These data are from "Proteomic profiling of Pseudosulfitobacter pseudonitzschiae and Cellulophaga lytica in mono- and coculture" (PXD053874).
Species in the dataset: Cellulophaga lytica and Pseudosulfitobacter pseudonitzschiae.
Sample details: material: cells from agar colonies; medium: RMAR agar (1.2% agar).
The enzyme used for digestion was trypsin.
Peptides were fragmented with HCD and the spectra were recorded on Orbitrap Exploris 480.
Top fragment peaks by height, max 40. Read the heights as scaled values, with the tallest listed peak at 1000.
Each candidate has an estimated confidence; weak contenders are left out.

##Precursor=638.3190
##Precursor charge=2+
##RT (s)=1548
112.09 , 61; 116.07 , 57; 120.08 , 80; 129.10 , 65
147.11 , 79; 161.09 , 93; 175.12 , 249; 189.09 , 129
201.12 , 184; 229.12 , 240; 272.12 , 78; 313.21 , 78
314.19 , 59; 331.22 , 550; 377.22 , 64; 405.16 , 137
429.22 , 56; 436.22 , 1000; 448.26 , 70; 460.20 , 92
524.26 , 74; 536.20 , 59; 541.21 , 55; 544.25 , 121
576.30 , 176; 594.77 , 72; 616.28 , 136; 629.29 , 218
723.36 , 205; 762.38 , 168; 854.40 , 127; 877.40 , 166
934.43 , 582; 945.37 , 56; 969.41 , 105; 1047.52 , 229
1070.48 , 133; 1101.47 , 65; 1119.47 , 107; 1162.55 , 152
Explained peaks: 147.11 is y1 +K, 377.22 is y3 +MV, 448.26 is y4 +A, 762.38 is y7 +GEQ, 877.40 is y8 +D, 934.43 is y9 +G, 1047.52 is y10 +L, 524.26 is y10++, 1162.55 is y11 +D, 229.12 is b2 +LD, 129.10 is y1-H2O, 201.12 is a2
Assignment: LDLGDGEQAMVK
Est. probability: 99%
Could also be: none
Modifications: none
Molecular formula: C53H90N14O20S
Error: +4.5 ppm
Cleavages seen: 8 of 11
Protein match: Branched-chain amino acid aminotransferase (Celly_0336, F0RHR2)
Order taken from the database: G6-Q8, M10-V11
Further peaks fit a co-eluting peptide: STTDMFFDRR/2 at m/z 638.30, with 175.12 is y1, 189.09 is b2, 331.22 is y2, 405.16 is b4, 536.20 is b5, 945.37 is b8, 1101.47 is b9